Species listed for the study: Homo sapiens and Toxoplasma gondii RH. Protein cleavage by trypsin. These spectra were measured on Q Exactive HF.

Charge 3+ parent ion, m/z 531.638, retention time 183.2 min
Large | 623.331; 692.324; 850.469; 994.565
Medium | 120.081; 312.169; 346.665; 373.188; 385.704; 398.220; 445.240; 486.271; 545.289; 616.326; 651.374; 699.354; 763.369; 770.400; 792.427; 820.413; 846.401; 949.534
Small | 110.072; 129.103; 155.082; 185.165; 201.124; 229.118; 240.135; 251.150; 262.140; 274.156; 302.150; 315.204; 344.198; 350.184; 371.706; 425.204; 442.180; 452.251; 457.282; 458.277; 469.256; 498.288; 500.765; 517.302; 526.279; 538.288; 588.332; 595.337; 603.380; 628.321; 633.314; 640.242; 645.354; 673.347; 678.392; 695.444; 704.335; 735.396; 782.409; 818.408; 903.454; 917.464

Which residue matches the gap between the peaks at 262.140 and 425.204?
Spacing 163.064 -> tyrosine (Y), residue mass 163.063.

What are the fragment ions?
262.140 is y2+ +DK; 425.204 is y3+ +Y; 538.288 is y4+ +L; 651.374 is y5+ +L; 994.565 is y8+ +PFV; 229.118 is b2+ +VE; 129.103 is y1-H2O+; 201.124 is a2+; 120.081 is imm F

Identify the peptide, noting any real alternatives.
VELEKPFVLLYDK
Confidence: very strong

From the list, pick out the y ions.
y2, y3, y4, y5 and y8.

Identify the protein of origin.
Heat shock protein 60 (BN1205_004250, B9PPQ1, Toxoplasma gondii), residues 235 to 247.